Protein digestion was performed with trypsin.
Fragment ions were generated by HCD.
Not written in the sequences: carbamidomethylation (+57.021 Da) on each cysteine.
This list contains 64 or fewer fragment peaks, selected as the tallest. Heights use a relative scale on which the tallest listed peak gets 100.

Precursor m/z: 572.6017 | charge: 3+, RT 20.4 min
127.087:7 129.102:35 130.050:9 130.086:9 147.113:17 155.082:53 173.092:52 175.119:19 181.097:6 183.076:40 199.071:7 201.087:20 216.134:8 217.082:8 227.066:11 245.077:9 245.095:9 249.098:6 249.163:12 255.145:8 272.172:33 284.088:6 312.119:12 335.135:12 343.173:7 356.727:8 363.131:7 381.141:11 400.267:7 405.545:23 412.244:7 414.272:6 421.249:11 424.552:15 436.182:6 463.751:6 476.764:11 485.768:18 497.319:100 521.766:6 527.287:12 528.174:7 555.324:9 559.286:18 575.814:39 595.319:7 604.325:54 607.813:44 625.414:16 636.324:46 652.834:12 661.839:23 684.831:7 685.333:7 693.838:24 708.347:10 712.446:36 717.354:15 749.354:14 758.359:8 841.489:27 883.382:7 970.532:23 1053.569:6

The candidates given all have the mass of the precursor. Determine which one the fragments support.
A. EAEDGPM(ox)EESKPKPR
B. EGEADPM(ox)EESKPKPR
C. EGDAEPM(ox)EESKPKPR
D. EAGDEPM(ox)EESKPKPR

The peptide is EAEDGPM(ox)EESKPKPR (A). Tally of matched b and y ions: 18 for A, 14 for B, 14 for C and 16 for D.

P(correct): 99%
Assigned peaks:
  127.087 int GP-CO
  155.082 int GP
  173.092 a2
  175.119 y1
  183.076 b2-H2O
  199.071 int ES-H2O
  201.087 b2
  216.134 int SK
  217.082 int ES
  227.066 int ED-H2O
  245.077 int ED
  245.095 int PM(ox)
  249.163 y4++
  255.145 y2-NH3
  272.172 y2
  312.119 b3-H2O
  356.727 y6++
  400.267 y3
  412.244 y7-H2O++
  421.249 y7++
  476.764 y8-H2O++
  485.768 y8++
  497.319 y4
  527.287 y9-CH4SO++
  559.286 y9++
  575.814 y10-CH4SO++
  604.325 y11-CH4SO++
  607.813 y10++
  625.414 y5
  636.324 y11++
  661.839 y12-CH4SO++
  684.831 y12-H2O++
  685.333 y12-H2O++ isotope
  693.838 y12++
  712.446 y6
  749.354 y13-H2O++
  758.359 y13++
  841.489 y7
  970.532 y8
  1053.569 y9-CH4SO